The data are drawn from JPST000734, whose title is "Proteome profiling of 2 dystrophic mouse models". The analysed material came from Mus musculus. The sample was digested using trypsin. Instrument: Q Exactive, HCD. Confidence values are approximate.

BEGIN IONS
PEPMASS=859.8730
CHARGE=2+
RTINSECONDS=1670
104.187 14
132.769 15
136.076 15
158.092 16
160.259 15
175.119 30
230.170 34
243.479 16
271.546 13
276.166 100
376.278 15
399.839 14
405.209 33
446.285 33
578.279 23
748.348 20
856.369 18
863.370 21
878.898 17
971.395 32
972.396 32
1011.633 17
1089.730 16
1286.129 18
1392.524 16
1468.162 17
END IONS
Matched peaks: 136.08 [Y immonium], 158.09 [y(1)-NH3], 175.12 [y(1)], 230.17 [intact tag], 276.17 [y(2)], 405.21 [y(3)], 578.28 [b(3)], 748.35 [y(6)], 856.37 [b(5)], 863.37 [y(7)], 971.40 [b(6)], 972.40 [b(6) isotope]
Candidate sequences: {"(tmt)-AM(diox)NYDDEVDETR": 0.85}
Chemical formula: C66[13C]4H108N17[15N]O30S
Matched intensity: 62%
Bonds covered: 6 of 11
Protein: Titin (Ttn, A2ASS6)
Taxon: Mus musculus
Precursor neutral mass: 1717.731 Da
Order not fixed by the main ion series: A1-N3, Y4-D5, E7-D9